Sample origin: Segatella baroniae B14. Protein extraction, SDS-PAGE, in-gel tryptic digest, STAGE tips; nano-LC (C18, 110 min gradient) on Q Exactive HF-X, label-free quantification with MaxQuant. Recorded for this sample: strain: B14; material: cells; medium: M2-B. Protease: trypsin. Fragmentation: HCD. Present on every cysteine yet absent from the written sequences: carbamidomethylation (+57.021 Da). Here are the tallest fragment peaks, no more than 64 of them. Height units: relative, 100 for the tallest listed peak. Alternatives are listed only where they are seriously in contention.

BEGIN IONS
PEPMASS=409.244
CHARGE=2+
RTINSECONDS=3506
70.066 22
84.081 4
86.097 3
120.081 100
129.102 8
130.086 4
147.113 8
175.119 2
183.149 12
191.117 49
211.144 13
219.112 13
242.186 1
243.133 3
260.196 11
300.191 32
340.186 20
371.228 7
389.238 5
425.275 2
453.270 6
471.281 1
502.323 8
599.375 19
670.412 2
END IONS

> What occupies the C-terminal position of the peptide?
K, lysine.

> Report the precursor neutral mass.
Neutral mass = 2 × (m/z − 1.00728) = 816.473 Da.

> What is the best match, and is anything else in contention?
FAPLELK (prob. 99%)

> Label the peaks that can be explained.
147.113 y1 | 260.196 y2 | 389.238 y3 | 502.323 y4 | 599.375 y5 | 300.191 y5²⁺ | 670.412 y6 | 219.112 b2 | 129.102 y1-H2O | 130.086 y1-NH3 | 242.186 y2-H2O | 371.228 y3-H2O | 191.117 a2 | 183.149 int PL-CO | 211.144 int PL | 243.133 int LE | 340.186 int PLE | 453.270 int PLEL | 70.066 immonium P | 84.081 immonium K-NH3 | 86.097 immonium L/I | 120.081 immonium F

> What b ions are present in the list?
b2.